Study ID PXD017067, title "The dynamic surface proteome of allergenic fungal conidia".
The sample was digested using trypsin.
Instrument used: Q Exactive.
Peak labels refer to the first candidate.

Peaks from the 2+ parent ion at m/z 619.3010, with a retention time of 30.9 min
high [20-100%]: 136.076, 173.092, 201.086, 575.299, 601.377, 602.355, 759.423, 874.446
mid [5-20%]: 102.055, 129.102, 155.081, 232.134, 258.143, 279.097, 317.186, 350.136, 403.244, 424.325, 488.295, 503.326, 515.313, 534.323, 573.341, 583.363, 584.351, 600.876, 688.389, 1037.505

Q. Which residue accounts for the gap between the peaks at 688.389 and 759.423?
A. Gap of 71.034 observed, consistent with residue mass 71.037 for alanine (A).

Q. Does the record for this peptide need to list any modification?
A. No, none to report.

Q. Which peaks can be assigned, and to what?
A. 575.299 -> y5 | 688.389 -> y6 | 759.423 -> y7 | 874.446 -> y8 | 1037.505 -> y9 | 201.086 -> b2 | 129.102 -> y1-H2O | 258.143 -> y2-H2O | 173.092 -> a2 | 279.097 -> internal YD | 102.055 -> E immonium | 136.076 -> Y immonium

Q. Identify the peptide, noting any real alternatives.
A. AEYDALGLEEK (high)

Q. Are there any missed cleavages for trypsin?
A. Missed cleavages: none.

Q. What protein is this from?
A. Glucooligosaccharide oxidase, putative (AFUA_6G14340, Q4WL94, Aspergillus fumigatus), residues 279 to 289.

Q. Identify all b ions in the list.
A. b2.